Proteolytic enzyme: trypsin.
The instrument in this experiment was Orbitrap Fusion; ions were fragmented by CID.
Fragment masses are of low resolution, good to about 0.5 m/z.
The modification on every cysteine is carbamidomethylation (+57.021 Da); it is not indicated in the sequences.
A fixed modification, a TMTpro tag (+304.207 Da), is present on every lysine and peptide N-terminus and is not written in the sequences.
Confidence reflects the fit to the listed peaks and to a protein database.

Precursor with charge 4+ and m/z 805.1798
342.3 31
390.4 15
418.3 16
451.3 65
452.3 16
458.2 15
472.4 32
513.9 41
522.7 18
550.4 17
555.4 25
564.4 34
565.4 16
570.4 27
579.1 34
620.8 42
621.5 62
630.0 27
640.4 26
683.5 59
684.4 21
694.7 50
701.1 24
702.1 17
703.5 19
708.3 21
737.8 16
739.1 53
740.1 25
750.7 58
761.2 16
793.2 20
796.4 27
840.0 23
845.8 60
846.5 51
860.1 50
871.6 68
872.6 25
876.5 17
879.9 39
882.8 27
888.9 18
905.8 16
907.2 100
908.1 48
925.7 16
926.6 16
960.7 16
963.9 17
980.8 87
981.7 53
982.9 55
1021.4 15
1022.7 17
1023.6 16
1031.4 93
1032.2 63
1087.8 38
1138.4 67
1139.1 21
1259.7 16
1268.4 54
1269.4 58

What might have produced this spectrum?
IHQPYTLTFAELVEDYEHYIK (confident)

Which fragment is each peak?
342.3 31 b3++
390.4 15 ?
418.3 16 b1+
451.3 65 y1+
452.3 16 y1+ isotope
458.2 15 ?
472.4 32 b5++
513.9 41 ?
522.7 18 ?
550.4 17 ?
555.4 25 b2+
564.4 34 y2+
565.4 16 y2+ isotope
570.4 27 ?
579.1 34 ?
620.8 42 ?
621.5 62 ?
630.0 27 b8++
640.4 26 ?
683.5 59 b3+
684.4 21 b3+ isotope
694.7 50 ?
701.1 24 y8++
702.1 17 ?
703.5 19 b9++
708.3 21 ?
737.8 16 ?
739.1 53 b10++
740.1 25 ?
750.7 58 y9++
761.2 16 ?
793.2 20 ?
796.4 27 ?
840.0 23 ?
845.8 60 y18+++
846.5 51 y4-H2O+
860.1 50 b12++
871.6 68 y11++
872.6 25 ?
876.5 17 ?
879.9 39 ?
882.8 27 ?
888.9 18 ?
905.8 16 ?
907.2 100 y12++
908.1 48 ?
925.7 16 b5-H2O+
926.6 16 ?
960.7 16 ?
963.9 17 ?
980.8 87 y13++
981.7 53 ?
982.9 55 ?
1021.4 15 ?
1022.7 17 ?
1023.6 16 ?
1031.4 93 y14++ or b15++
1032.2 63 ?
1087.8 38 y15++
1138.4 67 y16++
1139.1 21 ?
1259.7 16 ?
1268.4 54 y18++
1269.4 58 ?

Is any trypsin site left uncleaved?
The peptide contains none.